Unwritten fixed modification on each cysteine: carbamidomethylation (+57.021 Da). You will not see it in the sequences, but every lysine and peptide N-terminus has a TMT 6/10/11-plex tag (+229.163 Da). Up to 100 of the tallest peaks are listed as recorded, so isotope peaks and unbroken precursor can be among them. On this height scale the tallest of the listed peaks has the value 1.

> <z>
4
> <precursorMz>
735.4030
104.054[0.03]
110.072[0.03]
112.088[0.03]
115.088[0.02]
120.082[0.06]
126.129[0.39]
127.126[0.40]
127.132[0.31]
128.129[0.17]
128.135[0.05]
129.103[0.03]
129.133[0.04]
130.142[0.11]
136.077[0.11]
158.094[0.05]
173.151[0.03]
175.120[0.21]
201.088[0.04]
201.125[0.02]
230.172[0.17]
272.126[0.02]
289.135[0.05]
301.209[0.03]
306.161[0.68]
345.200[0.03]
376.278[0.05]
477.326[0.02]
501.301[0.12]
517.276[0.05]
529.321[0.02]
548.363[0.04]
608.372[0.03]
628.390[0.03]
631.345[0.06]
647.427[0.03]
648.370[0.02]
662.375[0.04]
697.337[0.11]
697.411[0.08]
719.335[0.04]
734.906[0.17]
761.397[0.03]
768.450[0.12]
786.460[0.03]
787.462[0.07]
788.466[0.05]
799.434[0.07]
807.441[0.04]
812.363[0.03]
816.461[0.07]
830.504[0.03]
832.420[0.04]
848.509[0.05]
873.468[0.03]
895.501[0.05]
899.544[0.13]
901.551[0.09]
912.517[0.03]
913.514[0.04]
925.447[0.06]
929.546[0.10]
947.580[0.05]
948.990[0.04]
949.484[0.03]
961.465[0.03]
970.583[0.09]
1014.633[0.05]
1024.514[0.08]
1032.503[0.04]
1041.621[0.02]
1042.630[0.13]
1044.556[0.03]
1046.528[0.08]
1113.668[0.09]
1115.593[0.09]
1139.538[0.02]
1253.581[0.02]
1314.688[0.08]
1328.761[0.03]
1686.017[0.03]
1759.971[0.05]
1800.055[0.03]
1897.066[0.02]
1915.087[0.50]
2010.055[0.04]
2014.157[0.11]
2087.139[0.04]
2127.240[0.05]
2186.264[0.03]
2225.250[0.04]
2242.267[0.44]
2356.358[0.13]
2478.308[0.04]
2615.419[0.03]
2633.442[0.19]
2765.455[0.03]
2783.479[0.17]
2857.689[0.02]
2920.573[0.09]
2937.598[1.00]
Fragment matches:
104.05 → Imm-M
112.09 → Imm-R-NH3
120.08 → Imm-F
126.13 → tag reporter
127.13 → tag reporter
127.13 → tag reporter
128.13 → tag reporter
128.14 → tag reporter
129.13 → tag reporter
130.14 → tag reporter
136.08 → Imm-Y
158.09 → y1-NH3
175.12 → y1
230.17 → tag ion
289.14 → y2-NH3
306.16 → y2
345.20 → b1
501.30 → b2
631.35 → b3-NH3
648.37 → b3
697.34 → y5
788.47 → a5
799.43 → b5-NH3
812.36 → y6
816.46 → b5
901.55 → a6
912.52 → b6-NH3
925.45 → y7
929.55 → b6
948.99 → y14 2+
949.48 → y14 2+ 13C
1014.63 → a7
1024.51 → y8
1042.63 → b7
1113.67 → b8
1139.54 → y9
1253.58 → y10
1328.76 → b10
1686.02 → b11
1800.06 → b12
1897.07 → b13-H2O
1915.09 → b13
2010.06 → y15
2014.16 → b14
2127.24 → b15
2225.25 → b16-NH3
2242.27 → b16
2615.42 → b19-H2O
2633.44 → b19
Peptide: DRFPALLATNKNDVLDLYDMR
Match probability: 99%
Chemical formula: C125[13C]8H214N32[15N]2O38S
Calculated mass: 2937.5788 Da
Mass error: +1.4 ppm
Share of listed intensity explained: 61%
Protein's organism: Cupriavidus necator
Observed mass: 2937.583 Da

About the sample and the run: The sample was prepared from Cupriavidus necator H16. Sample conditions: strain: H16; material: cells. Peptides were generated by digestion with trypsin. The instrument was Q Exactive. Fragment peaks have been charge-reduced to 1+ wherever their charge could be determined.